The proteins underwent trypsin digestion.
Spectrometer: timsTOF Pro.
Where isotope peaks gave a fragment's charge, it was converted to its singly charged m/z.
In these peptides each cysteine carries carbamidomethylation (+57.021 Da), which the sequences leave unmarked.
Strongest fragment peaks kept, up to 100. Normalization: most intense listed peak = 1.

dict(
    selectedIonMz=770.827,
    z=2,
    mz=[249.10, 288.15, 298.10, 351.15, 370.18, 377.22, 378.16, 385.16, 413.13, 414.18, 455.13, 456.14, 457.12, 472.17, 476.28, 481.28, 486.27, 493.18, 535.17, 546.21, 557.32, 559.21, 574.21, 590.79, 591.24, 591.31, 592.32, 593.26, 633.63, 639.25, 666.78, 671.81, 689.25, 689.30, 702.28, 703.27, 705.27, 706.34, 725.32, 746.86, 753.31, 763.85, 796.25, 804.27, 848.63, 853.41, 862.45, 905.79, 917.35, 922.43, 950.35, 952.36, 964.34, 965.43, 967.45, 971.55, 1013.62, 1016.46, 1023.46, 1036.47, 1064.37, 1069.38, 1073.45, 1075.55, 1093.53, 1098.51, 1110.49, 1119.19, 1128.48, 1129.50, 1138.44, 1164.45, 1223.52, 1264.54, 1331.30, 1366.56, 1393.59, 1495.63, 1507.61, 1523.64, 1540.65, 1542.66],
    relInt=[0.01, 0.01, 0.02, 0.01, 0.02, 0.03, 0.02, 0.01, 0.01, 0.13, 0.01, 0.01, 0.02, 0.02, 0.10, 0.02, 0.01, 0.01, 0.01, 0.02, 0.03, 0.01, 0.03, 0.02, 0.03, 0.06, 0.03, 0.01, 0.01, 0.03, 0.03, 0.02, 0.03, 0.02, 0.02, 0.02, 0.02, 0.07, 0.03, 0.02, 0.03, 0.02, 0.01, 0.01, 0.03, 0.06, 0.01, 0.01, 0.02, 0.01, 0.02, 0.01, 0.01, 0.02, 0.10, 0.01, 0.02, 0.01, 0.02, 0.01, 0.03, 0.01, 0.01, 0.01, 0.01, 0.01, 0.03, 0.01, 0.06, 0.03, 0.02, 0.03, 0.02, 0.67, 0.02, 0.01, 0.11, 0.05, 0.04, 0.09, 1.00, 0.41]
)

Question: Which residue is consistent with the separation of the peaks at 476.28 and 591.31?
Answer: With a residue mass of 115.03, aspartate (D) matches the gap of 115.03.

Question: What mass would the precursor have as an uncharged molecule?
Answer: 1539.639 Da, i.e. (m/z − 1.00728) × 2.

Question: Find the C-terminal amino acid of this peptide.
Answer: The residue is arginine (R).

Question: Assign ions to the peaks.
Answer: 377.22 y3; 414.18 b3; 476.28 y4; 546.21 a4; 559.21 internal-HCNF; 574.21 b4; 591.31 y5; 689.30 y6-NH3; 706.34 y6; 853.41 y7; 950.35 b7; 967.45 y8; 1164.45 b9; 1264.54 y10; 1366.56 b11; 1393.59 y11; 1540.65 precursor

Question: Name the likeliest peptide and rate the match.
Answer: FEHCNFN(+0.98)DVTTR
Match probability: 99%

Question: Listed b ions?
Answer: b3, b4, b7, b9 and b11.

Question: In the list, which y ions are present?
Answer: y3, y4, y5, y6, y7, y8, y10 and y11.

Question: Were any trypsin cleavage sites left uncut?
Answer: Missed sites: 0.